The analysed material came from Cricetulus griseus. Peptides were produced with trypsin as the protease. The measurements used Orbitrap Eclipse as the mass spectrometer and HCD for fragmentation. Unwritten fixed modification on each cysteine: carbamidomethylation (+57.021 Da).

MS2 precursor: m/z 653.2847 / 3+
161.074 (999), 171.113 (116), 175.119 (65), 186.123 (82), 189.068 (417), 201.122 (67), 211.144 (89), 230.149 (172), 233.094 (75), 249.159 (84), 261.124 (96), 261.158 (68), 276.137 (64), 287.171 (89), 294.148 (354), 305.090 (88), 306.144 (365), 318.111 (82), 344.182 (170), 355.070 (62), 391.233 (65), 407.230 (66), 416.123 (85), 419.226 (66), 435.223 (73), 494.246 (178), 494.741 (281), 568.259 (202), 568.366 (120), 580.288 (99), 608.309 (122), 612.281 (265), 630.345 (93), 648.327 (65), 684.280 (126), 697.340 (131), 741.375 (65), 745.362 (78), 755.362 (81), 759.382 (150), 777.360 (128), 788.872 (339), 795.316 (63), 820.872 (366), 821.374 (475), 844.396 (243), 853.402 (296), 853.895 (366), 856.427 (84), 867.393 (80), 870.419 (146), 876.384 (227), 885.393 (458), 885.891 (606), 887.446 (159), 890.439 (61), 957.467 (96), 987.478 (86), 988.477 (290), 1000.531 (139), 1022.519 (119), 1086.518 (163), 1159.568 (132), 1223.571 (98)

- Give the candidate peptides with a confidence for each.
  GMESCGIHETTFNSIM(ox)K (almost certain, 99%)

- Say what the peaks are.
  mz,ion
161.074,a2
189.068,b2
230.149,y2-CH4SO
276.137,y2-H2O
294.148,y2
305.090,internal SCG
318.111,b3
407.230,y3
580.288,y10-CH4SO++
608.309,y5
612.281,y10++
697.340,y12++
745.362,y13-CH4SO++
777.360,y13++
788.872,y14-CH4SO++
820.872,y14++
821.374,y14++ M+1
856.427,y7
876.384,y15-H2O++
885.393,y15++
885.891,y15++ M+1
957.467,y8
1022.519,y9-CH4SO
1086.518,y9
1159.568,y10-CH4SO
1223.571,y10

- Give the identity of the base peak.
  m/z 161.074 = a2; the first 2 residues (GM), charge 1+, minus CO.